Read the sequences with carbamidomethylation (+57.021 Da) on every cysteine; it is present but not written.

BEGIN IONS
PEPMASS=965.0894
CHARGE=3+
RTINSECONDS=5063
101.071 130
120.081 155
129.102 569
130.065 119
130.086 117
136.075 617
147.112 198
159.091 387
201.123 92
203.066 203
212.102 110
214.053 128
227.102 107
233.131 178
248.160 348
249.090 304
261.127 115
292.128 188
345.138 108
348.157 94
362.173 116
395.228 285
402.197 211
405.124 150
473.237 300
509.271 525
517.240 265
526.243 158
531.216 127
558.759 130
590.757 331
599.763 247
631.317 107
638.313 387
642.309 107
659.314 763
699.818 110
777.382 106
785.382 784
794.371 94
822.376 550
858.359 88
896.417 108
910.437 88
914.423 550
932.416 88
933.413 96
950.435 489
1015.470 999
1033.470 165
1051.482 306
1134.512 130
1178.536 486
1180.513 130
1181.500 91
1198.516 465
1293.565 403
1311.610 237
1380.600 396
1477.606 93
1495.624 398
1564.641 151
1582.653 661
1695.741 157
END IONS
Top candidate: KSGEAWYQTM[+15.9949]ISDSDYTEFENFTK [near certain, 99%]
Mods: oxidation on M10
Chemical formula: C128H181N29O46S
Theoretical neutral mass: 2892.2436 Da
Bonds covered: 20 of 23
Organism: Marchantia polymorpha
Precursor neutral mass: 2892.246 Da
Residues whose order the peaks leave open: K1-E4
Fragment matches: imm(Q) (101.071) | imm(F) (120.081) | y1-18 (129.102) | y1-17 (130.086) | imm(Y) (136.075) | y1 (147.112) | imm(W) (159.091) | internal IS (201.123) | internal SD (203.066) | internal M[+15.9949]I-28 (233.131) | y2 (248.160) | internal TM[+15.9949] (249.090) | internal M[+15.9949]I (261.127) | internal YQ (292.128) | internal SGEA (345.138) | internal M[+15.9949]IS (348.157) | internal TM[+15.9949]I (362.173) | y3 (395.228) | b4 (402.197) | internal SDSD (405.124) | b5 (473.237) | y4 (509.271) | b9-18^2 (517.240) | b9^2 (526.243) | b10-18^2 (590.757) | b10^2 (599.763) | a6 (631.317) | y5 (638.313) | b6 (659.314) | b12^2 (699.818) | y6 (785.382) | b7 (822.376) | b15^2 (858.359) | y7-18 (896.417) | y7 (914.423) | b8-18 (932.416) | b8-17 (933.413) | b8 (950.435) | y8 (1015.470) | b9-18 (1033.470) | b9 (1051.482) | b10-64 (1134.512) | y9 (1178.536) | b10-18 (1180.513) | b10-17 (1181.500) | b10 (1198.516) | y10 (1293.565) | b11 (1311.610) | y11 (1380.600) | y12-18 (1477.606) | y12 (1495.624) | y13-18 (1564.641) | y13 (1582.653) | y14 (1695.741)

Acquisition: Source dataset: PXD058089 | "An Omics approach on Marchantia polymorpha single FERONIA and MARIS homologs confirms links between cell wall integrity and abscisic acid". The sample originates from Marchantia polymorpha. Recorded for this sample: run type: fraction series; material: thallus with rhizoids; pooled conditions: Tak-1, Tak-2, Mpfer-1, Mpmri-1; extract: strong cation exchange fractionation; fraction: SCX fraction 8. Proteolysis: trypsin. Acquisition: HCD on Q Exactive Plus.